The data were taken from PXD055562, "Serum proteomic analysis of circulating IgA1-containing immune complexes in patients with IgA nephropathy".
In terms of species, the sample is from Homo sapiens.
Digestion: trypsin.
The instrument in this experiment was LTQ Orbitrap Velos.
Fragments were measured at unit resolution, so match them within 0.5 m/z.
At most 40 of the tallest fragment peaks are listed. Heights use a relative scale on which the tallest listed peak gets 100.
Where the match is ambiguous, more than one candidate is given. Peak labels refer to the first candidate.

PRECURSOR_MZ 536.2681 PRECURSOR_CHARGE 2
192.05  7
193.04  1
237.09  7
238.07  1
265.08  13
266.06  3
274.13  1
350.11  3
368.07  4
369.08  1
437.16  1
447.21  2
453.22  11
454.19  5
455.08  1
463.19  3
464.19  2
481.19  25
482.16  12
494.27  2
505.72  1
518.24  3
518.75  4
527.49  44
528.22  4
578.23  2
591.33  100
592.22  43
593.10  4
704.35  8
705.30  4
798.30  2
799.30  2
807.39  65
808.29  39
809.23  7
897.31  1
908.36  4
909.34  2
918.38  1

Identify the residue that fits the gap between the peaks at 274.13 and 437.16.
gap=163.03; residue=tyrosine (Y); residue mass=163.06

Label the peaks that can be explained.
a2 237.09, b2 265.08, y2 274.13, b3-18 350.11, b3 368.07, y3 437.16, a4 453.22, b4-18 463.19, b4 481.19, precursor-18^2+ 527.49, b5 578.23, y5 591.33, y5 13C 592.22, y6 704.35, y6 13C 705.30, b7 798.30, y7 807.39, y7 13C 808.29, y8 908.36, y8 13C 909.34

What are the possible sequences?
YTCLPGYVR
Confidence in the match: near certain, 99%